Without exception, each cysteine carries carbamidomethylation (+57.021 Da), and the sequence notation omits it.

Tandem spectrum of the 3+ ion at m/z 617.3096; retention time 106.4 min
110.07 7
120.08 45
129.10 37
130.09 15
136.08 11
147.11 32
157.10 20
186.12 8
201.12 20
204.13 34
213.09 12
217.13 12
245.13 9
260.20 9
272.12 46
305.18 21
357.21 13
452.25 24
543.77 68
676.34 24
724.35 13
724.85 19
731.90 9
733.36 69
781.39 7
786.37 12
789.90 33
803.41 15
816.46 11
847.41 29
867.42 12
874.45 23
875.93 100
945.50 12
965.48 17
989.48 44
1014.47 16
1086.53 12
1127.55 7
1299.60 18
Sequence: VGDINTERPGMLDFTGK (99%)
Mods: none; Matched intensity: 63%; Backbone bonds with an ion: 10 of 16; Protein match: Acyl-CoA-binding protein (DBI, P07108); Residues: 37-53; Observed mass: 1848.907 Da
Labelled peaks: 120.08 imm F, 129.10 a2, 130.09 y1-NH3, 147.11 y1, 157.10 b2, 186.12 y2-H2O, 204.13 y2, 272.12 b3, 305.18 y3, 452.25 y4, 676.34 y12²⁺, 724.35 y13-H2O²⁺, 724.85 y13-NH3²⁺, 733.36 y13²⁺, 781.39 y14-NH3²⁺, 789.90 y14²⁺, 847.41 y15²⁺, 875.93 y16²⁺, 965.48 y9

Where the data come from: The biological material was derived from Homo sapiens. Conditions of this sample: material: stimulated saliva; extract: LysC and trypsin digest; method: nano-LC C18 reversed phase, Q Exactive HF, top12 DDA HCD. MS/MS fragmentation: HCD.